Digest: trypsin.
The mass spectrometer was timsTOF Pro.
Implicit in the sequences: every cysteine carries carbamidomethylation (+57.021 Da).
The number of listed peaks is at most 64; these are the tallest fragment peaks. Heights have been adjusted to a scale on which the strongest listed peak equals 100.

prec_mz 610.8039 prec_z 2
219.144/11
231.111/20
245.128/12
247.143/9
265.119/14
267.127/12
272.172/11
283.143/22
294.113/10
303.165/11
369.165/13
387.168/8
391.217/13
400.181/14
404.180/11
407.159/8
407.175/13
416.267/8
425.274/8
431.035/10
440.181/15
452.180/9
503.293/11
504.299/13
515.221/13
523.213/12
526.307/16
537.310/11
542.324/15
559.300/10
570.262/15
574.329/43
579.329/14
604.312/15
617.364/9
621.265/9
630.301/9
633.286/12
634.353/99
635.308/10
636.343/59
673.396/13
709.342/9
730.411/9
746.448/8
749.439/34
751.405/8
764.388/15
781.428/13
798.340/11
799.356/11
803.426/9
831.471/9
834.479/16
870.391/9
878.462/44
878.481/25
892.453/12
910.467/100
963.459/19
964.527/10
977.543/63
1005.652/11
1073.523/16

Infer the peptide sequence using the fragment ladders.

The neutral mass is 1219.593 Da for the 2+ precursor at m/z 610.8039.

y ladder, read from the C-terminal end, beginning with water plus a proton (19.018):
y? 537.310: +518.292 = an unassigned stretch
y? 634.353: +97.043 = P
y? 781.428: +147.075 = F
y? 910.467: +129.039 = E
y? 1073.523: +163.056 = Y
Gap from the last y ion to MH+: 147.08 = F

b ions read from the N-terminal end; the starting point is a proton (1.007):
b? 440.181: +439.174 = an unassigned stretch
b? 798.340: +358.159 = an unassigned stretch
How far from the last b ion to MH+ minus water? 404.25 = an unassigned stretch

Given the precursor mass, the b ion at 798.340 and the y ion at 537.310 break bonds that are 114.04 apart: N

Sequence with mass gaps: FYEFPN<gap 404.25>.

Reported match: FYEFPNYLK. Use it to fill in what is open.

404.25: YLK, 404.242 by calculation
Peptide mass: 1219.591 Da (calculated).

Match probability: 0.99
Annotated peaks:
* 910.467 = y7
* 634.353 = y5
* 283.143 = a2
* 1073.523 = y8
* 440.181 = b3
* 764.388 = y6-NH3
* 781.428 = y6
* 391.217 = y6²⁺
* 892.453 = y7-H2O
* 537.310 = y4
* 798.340 = b6
Likely also present: HNFGENVSLTGVAGGTIR, 3+, precursor 610.31. Ions: y5 503.293, y6 574.329, y7 673.396, y9 831.471